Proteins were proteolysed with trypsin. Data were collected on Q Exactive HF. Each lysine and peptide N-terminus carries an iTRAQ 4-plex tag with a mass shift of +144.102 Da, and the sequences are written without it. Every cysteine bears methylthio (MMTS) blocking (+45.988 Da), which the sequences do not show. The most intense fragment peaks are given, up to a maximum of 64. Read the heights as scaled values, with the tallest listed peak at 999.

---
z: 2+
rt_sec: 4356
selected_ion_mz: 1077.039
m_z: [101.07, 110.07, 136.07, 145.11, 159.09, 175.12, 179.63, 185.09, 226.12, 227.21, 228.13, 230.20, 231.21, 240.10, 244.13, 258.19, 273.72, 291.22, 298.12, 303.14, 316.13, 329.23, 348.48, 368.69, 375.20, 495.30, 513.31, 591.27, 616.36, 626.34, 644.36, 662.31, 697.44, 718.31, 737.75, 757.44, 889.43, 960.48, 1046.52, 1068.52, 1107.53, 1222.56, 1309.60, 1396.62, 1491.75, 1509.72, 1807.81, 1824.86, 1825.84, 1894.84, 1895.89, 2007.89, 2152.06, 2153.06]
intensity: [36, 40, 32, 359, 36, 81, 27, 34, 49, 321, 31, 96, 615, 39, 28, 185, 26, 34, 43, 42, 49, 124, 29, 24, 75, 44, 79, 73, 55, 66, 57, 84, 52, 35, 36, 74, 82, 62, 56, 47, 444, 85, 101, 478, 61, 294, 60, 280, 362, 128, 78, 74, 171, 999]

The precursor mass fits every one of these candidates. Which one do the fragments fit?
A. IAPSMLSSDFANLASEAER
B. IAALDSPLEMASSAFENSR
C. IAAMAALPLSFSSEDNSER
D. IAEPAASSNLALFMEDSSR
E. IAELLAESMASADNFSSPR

The answer is IAPSMLSSDFANLASEAER, option A. The counts of b and y ions that match are 20 for A, 5 for B, 5 for C, 5 for D and 5 for E.

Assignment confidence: almost certain, 99%
Identified fragments: 145.11 tag ion, 175.12 y1, 185.09 int PS, 228.13 int NL, 230.20 a1, 258.19 b1, 298.12 int PSM-H2O, 316.13 int PSM, 329.23 b2, 375.20 y3, 495.30 b4-H2O, 513.31 b4, 591.27 y5, 616.36 a5, 626.34 b5-H2O, 644.36 b5, 662.31 y6, 757.44 b6, 889.43 y8, 960.48 y9, 1046.52 b9, 1068.52 p-NH3++, 1107.53 y10, 1222.56 y11, 1309.60 y12, 1396.62 y13, 1491.75 b13, 1509.72 y14, 1807.81 y17-NH3, 1824.86 y17, 1895.89 y18, 2153.06 p